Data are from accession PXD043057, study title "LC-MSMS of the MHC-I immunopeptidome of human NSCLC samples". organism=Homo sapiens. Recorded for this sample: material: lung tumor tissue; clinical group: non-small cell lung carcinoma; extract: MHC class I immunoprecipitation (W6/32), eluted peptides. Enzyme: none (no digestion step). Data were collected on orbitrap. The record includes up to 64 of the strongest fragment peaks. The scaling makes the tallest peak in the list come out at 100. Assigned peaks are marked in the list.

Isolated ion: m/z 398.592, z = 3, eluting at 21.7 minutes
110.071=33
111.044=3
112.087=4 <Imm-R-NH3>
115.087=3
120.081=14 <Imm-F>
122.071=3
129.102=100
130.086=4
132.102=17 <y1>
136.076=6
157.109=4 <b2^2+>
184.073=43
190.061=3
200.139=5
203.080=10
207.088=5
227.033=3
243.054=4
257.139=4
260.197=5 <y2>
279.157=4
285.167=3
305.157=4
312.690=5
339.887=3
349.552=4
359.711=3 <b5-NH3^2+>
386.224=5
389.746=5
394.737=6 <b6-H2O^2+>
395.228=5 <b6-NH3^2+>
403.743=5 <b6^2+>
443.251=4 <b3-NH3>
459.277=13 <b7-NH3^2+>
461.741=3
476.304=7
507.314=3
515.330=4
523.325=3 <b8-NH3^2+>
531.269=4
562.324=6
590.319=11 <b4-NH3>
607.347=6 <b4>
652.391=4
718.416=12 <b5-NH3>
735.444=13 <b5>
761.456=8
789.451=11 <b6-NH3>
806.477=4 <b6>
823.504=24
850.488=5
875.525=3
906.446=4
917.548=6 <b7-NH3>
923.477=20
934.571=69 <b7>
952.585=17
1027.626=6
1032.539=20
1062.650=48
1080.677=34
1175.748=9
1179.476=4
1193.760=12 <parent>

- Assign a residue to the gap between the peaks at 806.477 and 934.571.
  They sit 128.094 apart, and that matches lysine (K) (residue mass 128.095).

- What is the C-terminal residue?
  Leucine or isoleucine, i.e. L/I.

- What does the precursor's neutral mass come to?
  1192.754 Da = 3 × (m/z − 1.00728).

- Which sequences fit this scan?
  {"RRFFKAKKL": "confident"}

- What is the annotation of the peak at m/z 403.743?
  That peak, m/z 403.743, is b6^2+: the first 6 residues (RRFFKA), charge 2+.